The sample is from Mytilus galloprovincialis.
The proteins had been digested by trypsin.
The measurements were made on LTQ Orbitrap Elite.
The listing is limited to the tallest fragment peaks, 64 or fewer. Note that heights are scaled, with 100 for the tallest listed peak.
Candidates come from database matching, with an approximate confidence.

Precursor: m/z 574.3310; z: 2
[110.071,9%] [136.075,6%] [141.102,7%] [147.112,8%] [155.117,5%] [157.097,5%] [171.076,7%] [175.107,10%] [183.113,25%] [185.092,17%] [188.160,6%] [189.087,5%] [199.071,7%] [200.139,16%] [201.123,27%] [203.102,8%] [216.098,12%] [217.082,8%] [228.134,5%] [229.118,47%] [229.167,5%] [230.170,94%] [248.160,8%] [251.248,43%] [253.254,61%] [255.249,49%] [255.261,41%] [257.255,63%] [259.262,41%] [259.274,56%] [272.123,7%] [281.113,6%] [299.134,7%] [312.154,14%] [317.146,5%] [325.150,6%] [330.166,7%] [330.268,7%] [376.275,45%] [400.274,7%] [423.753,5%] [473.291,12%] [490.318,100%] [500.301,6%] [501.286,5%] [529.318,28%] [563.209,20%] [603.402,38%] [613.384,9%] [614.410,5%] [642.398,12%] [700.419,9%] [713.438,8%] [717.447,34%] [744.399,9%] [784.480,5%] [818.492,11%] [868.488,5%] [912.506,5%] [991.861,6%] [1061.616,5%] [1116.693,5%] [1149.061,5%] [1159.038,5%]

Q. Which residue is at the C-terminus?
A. That is lysine (K).

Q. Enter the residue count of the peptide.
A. Residues: 8.

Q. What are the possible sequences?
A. LDTTNLNK[TMT6plex]
P(correct): 99%

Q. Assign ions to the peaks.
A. 490.318 -> y2, 230.170 -> intact tag, 229.118 -> b2, 376.275 -> y1, 603.402 -> y3, 717.447 -> y4, 201.123 -> a2, 312.154 -> b3-18, 473.291 -> y2-17, 818.492 -> y5, 700.419 -> y4-17, 299.134 -> internal TTN-18, 330.166 -> b3, 317.146 -> internal TTN

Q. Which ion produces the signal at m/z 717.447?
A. The peak at m/z 717.447 comes from y4, that is, the last 4 residues (NLNK), charge 1+.